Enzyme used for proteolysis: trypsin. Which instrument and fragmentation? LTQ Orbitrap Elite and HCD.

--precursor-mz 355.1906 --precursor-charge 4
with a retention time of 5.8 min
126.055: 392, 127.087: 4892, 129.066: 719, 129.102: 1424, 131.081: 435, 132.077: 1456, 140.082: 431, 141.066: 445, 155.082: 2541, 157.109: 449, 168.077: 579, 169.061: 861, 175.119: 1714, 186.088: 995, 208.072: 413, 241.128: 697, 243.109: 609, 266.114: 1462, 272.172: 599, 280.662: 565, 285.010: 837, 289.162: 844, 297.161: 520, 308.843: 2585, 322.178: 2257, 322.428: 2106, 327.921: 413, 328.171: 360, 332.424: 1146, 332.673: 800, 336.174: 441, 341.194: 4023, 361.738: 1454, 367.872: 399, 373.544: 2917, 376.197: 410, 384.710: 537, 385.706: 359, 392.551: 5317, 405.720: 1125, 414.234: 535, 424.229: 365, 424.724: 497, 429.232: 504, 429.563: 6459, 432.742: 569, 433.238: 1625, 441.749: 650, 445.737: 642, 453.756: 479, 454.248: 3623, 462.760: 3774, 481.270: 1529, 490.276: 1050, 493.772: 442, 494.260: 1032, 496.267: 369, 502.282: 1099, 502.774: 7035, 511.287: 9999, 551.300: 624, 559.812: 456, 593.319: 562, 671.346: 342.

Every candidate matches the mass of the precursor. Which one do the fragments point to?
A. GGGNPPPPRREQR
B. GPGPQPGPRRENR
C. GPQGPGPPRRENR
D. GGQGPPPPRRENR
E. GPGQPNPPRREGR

Option D: GGQGPPPPRRENR. Number of matched b and y ions: 3 for A, 5 for B, 7 for C, 12 for D and 3 for E.

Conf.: secure
Marked peaks: internal GP-CO (127.087) | internal GP (155.082) | y1-H2O (157.109) | y1 (175.119) | internal GQ (186.088) | b3 (243.109) | y2 (289.162) | y7+++ (308.843) | y8+++ (341.194) | y9+++ (373.544) | y10+++ (392.551) | y6-NH3++ (405.720) | y6++ (414.234) | y7-H2O++ (453.756) | y12+++ (454.248) | y7++ (462.760) | y8-H2O++ (502.282) | y8-NH3++ (502.774) | y8++ (511.287) | y9-NH3++ (551.300) | y9++ (559.812)